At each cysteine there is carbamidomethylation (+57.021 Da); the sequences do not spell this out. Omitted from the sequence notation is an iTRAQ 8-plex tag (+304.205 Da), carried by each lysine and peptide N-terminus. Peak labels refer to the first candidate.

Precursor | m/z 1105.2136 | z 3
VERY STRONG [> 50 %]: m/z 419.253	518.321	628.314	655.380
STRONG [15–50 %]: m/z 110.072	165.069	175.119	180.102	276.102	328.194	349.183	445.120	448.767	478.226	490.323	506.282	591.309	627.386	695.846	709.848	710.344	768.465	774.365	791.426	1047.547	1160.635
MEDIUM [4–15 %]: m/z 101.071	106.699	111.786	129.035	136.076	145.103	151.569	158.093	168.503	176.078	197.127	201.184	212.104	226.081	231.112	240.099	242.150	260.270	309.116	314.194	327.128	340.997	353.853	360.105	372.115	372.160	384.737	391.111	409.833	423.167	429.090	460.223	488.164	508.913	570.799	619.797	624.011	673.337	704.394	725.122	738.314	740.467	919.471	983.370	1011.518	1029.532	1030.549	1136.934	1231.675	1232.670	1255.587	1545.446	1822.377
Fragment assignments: 101.07 [Imm-Q]; 110.07 [Imm-H]; 136.08 [Imm-Y]; 158.09 [y1-NH3]; 175.12 [y1]; 242.15 [int(LQ)]; 276.10 [int(M(ox)Q)]; 328.19 [b3++]; 349.18 [y3]; 360.11 [int(DED)]; 384.74 [b4++]; 419.25 [b1]; 423.17 [int(M(ox)QF)]; 448.77 [b5++]; 478.23 [y4]; 488.16 [int(QDED)]; 490.32 [a2]; 506.28 [b6++]; 518.32 [b2]; 570.80 [b7++]; 591.31 [y5]; 619.80 [b8-NH3++]; 627.39 [a3]; 628.31 [b8++]; 655.38 [b3]; 704.39 [y6]; 709.85 [b9++]; 710.34 [b9++ M+1]; 740.47 [a4]; 768.47 [b4]; 774.37 [b10++]; 791.43 [y7]; 919.47 [y8]; 1029.53 [y9-H2O]; 1030.55 [y9-H2O M+1]; 1047.55 [y9]; 1160.64 [y10]; 1231.68 [y11]; 1232.67 [y11 M+1]
Top candidate: NVHLQDEDYEIM(ox)QFAIQQSLLESSR
Probability: 0.99
Modified residues: oxidation on M12; Elemental formula: C136[13C]7H225N38[15N]O49S; Theoretical neutral mass: 3312.6239 Da; Mass error: -1.5 ppm; Bond coverage: 20 of 24; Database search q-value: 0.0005; Residues whose order the peaks leave open: I11-F14

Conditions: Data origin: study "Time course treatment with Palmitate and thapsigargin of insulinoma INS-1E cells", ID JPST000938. The sample comes from Rattus rattus. Proteins were subjected to digestion with trypsin. The instrument in this experiment was LTQ Orbitrap Velos; ions were fragmented by HCD.